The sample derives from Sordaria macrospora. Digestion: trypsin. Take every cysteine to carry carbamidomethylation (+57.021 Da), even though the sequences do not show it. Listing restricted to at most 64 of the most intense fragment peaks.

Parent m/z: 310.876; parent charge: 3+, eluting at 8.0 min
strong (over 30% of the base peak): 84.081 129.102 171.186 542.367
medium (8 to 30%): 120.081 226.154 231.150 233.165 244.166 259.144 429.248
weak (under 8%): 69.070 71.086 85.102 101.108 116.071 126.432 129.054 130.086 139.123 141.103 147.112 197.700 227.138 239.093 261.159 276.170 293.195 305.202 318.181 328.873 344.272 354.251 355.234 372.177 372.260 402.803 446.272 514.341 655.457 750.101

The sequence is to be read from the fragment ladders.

With m/z 310.876 and charge 3+, the precursor has a neutral mass of 929.606 Da.

y ions read from the C-terminal end; the starting point is water plus a proton (19.018):
y1 147.112: +128.094 = K
y2 244.166: +97.054 = P
y3 372.260: +128.094 = K
y5 542.367: +170.107 = possibly A + V, or G + L/I (order not shown)
y6 655.457: +113.090 = L/I
The gap from the last y ion to the whole peptide (MH+) is 275.16, which corresponds to possibly F + K (order not shown)

b ladder, starting at 1.007 for a proton, read from the N-terminus:
b2 276.170: +275.163 = possibly F + K (order not shown)
b4 446.272: +170.102 = possibly A + V, or G + L/I (order not shown)

Joining the ladders at b 446.272 and y 542.367: 57.02 = G
Joining the ladders at b 446.272 and y 372.260: 113.09 = L/I

Result: <gap 275.163>LGLKPK, incomplete where a mass is shown. Leu and Ile weigh the same, so both are written L.

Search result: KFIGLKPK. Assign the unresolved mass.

KF accounts for the 275.163 gap (calc. 275.163).
Whole peptide: calculated 929.606 Da, measured 929.606.

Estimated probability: 99%
Peaks accounted for: Imm-K-NH3 = 84.08, y1-H2O = 129.10, y5 = 542.37, y2 = 244.17, Imm-F = 120.08, y2-H2O = 226.15, b4-NH3 = 429.25, b2-NH3 = 259.14, y1 = 147.11, y3 = 372.26, y1-NH3 = 130.09, b4 = 446.27, y3-NH3 = 355.23, y3-H2O = 354.25, y2-NH3 = 227.14, FIG internal = 318.18, y6 = 655.46, a1 = 101.11, precursor-NH3³⁺ = 305.20, b2 = 276.17